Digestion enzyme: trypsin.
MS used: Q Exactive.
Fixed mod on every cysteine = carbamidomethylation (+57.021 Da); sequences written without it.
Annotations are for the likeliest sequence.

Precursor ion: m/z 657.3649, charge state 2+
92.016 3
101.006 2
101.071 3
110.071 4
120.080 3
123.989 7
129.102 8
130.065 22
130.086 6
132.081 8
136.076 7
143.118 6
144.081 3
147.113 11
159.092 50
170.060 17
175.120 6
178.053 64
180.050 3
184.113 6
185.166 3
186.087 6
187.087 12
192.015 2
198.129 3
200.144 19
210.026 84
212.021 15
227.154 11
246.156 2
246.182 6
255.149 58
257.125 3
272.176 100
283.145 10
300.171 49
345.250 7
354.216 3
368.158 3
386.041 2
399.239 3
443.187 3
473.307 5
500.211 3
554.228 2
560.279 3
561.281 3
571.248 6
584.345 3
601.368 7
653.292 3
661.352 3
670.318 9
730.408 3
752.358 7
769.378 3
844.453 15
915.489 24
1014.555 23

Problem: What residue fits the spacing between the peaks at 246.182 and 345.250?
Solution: Observed 99.068, residue mass 99.068, matched to valine (V).

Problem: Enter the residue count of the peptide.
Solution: 11 residues in total.

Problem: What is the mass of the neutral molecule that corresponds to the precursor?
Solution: First m/z − 1.00728, then × 2: 1312.715 Da.

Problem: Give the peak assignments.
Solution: 147.113 -> y1, 246.182 -> y2, 345.250 -> y3, 473.307 -> y4, 601.368 -> y5, 730.408 -> y6, 844.453 -> y7, 915.489 -> y8, 1014.555 -> y9, 300.171 -> b2, 399.239 -> b3, 129.102 -> y1-H2O, 130.086 -> y1-NH3, 584.345 -> y5-NH3, 272.176 -> a2, 186.087 -> int. AN, 257.125 -> int. QQ, 443.187 -> int. ANEQ, 500.211 -> int. NEQQ, 101.071 -> imm Q, 159.092 -> imm W

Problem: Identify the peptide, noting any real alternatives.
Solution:
* WLVANEQQVVK, probability 0.99

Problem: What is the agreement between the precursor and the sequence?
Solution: +1.0 ppm, based on a calculated m/z of 657.3642.

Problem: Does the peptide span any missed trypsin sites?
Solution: Missed sites: 0.

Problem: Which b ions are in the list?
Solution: b2 and b3.

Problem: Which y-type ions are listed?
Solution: y1, y2, y3, y4, y5, y6, y7, y8 and y9.